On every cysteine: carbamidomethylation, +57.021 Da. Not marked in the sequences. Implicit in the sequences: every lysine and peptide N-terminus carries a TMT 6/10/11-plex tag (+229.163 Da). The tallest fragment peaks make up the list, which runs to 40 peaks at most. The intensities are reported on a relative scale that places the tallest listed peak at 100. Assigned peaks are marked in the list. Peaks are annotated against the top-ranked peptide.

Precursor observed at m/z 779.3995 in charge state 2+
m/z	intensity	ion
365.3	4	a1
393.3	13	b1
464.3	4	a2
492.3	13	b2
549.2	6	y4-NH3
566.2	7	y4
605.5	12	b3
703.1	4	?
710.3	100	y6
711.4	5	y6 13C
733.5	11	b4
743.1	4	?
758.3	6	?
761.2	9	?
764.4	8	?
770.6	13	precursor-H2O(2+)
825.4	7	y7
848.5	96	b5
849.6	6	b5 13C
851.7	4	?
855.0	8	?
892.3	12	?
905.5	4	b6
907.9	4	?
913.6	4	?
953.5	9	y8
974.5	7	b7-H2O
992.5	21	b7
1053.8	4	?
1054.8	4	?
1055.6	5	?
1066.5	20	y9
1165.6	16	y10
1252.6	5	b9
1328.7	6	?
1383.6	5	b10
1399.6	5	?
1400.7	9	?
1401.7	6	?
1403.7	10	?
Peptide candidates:
- YVLQDGSPYMR [high, 99%]
Modifications: only the fixed ones; Bond coverage: 9 of 10; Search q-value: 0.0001; Source protein: Putative ATP-dependent RNA helicase DHX57 (DHX57, Q6P158); Position in protein: 741-751; Observed mass: 1556.784 Da; Order not fixed by the main ion series: P8-Y9

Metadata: Sample from Homo sapiens. Conditions of this sample: fraction: 5. The protein sample was treated with trypsin for digestion. Precursors were fragmented using CID; instrument: Orbitrap Fusion Lumos. Fragment masses are of low resolution, good to about 0.5 m/z.